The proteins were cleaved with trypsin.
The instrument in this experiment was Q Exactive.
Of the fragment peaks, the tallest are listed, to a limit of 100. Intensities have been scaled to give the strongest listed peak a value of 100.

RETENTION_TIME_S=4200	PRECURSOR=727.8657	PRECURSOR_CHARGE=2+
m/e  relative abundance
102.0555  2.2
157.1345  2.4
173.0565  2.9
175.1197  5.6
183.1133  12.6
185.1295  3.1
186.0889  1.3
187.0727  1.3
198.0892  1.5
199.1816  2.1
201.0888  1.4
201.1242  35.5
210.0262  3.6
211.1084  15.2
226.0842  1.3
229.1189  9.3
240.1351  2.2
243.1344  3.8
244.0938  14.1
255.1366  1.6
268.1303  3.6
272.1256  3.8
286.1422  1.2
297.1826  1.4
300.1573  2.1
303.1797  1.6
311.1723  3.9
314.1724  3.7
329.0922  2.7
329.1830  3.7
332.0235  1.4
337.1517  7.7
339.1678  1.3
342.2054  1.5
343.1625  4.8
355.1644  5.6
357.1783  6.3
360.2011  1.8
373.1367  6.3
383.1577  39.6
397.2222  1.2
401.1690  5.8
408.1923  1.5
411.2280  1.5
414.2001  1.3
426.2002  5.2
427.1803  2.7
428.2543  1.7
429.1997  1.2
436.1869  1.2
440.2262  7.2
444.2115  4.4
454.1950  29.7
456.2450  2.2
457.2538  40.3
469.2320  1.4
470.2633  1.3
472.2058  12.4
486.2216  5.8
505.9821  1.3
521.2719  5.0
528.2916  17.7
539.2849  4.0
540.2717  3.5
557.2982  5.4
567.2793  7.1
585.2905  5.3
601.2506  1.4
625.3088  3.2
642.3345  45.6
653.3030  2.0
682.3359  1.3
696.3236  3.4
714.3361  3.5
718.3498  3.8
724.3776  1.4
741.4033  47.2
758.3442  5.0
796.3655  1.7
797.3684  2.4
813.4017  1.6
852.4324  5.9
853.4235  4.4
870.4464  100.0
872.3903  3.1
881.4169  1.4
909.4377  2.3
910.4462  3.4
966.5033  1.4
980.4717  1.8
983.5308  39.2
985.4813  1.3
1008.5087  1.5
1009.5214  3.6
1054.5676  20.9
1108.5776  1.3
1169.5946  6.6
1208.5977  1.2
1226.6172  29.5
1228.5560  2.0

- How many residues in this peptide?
  Residue count: 15.

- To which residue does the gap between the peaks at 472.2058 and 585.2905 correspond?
  The gap amounts to 113.0847; the matching residue is leucine or isoleucine (L/I) at residue mass 113.0841.

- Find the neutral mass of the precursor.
  Result 1453.717 Da; calc: (m/z − 1.00728) × 2.

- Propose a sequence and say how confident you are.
  EVGDAIEVNAPGGAR
Confidence in the match: near certain
Other candidates: none in contention

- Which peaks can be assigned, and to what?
  y9	870.45
y8	741.40
y7	642.33
y5	457.25
b4-H2O	383.16
y10	983.53
a2	201.12
b5-H2O	454.20
y13	1226.62
y11	1054.57
y6	528.29
b2-H2O	211.11
int GDA	244.09
b5	472.21
b2	229.12
y5-NH3	440.23
b6-H2O	567.28
y12	1169.59
int GDAI	357.18
y9-H2O	852.43
b4	401.17
y1	175.12
a6	557.30
b6	585.29
int EVN	343.16
a5	444.21
y9-NH3	853.42
int VGD	272.13
int IE	243.13
int AIE	314.17
b3-H2O	268.13
b7	714.34
b7-H2O	696.32
y7-NH3	625.31
int AI	185.13
int GD	173.06
int AI-CO	157.13
b9-H2O	909.44
int IEVN	456.25
a1	102.06
int DAI	300.16
b10-H2O	980.47
y4	360.20
b8	813.40
y3	303.18
y8-NH3	724.38
y10-NH3	966.50
int EVNA	414.20
int NA	186.09
int DA	187.07
y13-H2O	1208.60
b3	286.14
int DAIE	429.20
Likely also present: LIDQLNPDNEAGR (2+, m/z 727.87): b3 342.21, b4 470.26, y7 758.34, y8 872.39, y11 1228.56